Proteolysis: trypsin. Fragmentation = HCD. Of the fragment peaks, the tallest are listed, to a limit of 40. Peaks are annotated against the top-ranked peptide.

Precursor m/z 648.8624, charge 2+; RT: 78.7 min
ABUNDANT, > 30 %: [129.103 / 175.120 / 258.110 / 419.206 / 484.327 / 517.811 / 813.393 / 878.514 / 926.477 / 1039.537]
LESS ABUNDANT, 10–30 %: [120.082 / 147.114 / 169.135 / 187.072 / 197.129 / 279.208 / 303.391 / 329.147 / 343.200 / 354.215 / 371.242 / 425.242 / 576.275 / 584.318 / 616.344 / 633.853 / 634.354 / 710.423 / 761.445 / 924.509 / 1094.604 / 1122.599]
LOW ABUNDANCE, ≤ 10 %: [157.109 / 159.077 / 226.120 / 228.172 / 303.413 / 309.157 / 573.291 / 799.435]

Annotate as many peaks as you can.
878.514 [y8]; 517.811 [y9++]; 175.120 [y1]; 813.393 [b7]; 419.206 [b3]; 484.327 [y4]; 926.477 [b8]; 354.215 [y3-NH3]; 710.423 [y6]; 1094.604 [a10]; 120.082 [Imm-F]; 1122.599 [b10]; 197.129 [int(PV)]; 371.242 [y3]; 169.135 [int(PV-CO)]; 157.109 [y1-H2O]

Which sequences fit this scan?
FDRPAPEIPVR
Probability correct: 99%
Alternatives: -